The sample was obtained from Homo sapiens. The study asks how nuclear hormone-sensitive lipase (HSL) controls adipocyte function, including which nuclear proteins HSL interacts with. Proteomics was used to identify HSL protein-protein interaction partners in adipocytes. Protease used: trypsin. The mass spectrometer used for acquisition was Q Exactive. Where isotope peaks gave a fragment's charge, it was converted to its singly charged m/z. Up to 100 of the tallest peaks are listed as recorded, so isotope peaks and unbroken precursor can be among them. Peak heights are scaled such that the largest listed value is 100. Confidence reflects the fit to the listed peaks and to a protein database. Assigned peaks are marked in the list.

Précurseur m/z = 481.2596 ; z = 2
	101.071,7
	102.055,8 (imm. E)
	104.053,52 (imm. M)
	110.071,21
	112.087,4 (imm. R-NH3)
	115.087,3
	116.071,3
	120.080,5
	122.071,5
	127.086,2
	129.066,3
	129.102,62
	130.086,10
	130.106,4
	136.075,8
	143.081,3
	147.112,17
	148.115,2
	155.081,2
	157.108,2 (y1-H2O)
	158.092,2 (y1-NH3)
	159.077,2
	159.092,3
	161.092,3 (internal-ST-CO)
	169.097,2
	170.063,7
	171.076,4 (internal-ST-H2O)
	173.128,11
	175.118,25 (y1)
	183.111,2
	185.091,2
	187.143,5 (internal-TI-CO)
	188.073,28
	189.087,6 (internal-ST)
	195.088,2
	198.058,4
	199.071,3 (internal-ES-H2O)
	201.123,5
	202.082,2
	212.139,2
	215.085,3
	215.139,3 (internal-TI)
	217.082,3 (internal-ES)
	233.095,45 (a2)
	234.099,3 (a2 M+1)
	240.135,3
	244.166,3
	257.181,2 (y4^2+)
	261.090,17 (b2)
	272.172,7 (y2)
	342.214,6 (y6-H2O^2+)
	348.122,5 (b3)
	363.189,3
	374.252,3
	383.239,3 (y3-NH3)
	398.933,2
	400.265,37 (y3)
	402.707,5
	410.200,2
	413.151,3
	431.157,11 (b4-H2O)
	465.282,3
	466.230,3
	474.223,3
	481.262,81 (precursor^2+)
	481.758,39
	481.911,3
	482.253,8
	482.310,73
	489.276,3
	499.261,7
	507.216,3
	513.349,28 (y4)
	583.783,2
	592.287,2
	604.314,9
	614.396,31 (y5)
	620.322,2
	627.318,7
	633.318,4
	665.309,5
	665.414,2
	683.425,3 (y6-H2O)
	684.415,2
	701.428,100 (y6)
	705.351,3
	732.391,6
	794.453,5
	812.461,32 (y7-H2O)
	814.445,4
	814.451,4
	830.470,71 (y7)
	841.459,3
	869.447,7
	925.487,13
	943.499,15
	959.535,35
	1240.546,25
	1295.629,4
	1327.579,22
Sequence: MESTIKPR (0.99)
Modified residues: none; Error: -1.7 ppm; Explained intensity: 51%; Backbone bonds with an ion: 7 of 7; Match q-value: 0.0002; Taxon: Homo sapiens; Measured neutral mass: 960.505 Da